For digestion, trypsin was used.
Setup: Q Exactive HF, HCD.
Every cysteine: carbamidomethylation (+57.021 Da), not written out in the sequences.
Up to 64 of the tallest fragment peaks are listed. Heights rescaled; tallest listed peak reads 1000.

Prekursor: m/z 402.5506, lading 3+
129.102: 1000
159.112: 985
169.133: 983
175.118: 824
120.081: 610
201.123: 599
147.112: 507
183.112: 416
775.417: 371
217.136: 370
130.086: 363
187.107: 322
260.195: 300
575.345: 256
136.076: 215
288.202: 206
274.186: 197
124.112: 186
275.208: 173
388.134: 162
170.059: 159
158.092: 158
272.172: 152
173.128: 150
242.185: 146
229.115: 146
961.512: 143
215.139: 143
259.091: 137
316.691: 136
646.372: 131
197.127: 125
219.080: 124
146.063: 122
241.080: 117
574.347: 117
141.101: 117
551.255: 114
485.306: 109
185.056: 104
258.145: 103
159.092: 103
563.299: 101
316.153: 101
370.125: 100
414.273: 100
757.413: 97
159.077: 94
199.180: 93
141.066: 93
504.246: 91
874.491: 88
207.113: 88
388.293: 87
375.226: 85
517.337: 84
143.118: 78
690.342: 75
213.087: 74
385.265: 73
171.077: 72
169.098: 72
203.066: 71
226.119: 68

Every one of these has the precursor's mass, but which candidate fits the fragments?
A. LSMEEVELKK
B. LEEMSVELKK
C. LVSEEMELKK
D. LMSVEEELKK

LMSVEEELKK, option D. The b and y ions that match come to 6 for A, 4 for B, 4 for C and 8 for D.

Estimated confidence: fairly confident, 95%
Matched peaks:
y_1-H2O+	129.10
y_1+	147.11
y_6+	775.42
a_2+	217.14
y_1-NH3+	130.09
y_2+	275.21
y_8+	961.51
y_5+	646.37
y_6-H2O+	757.41
y_7+	874.49
y_3+	388.29
y_4+	517.34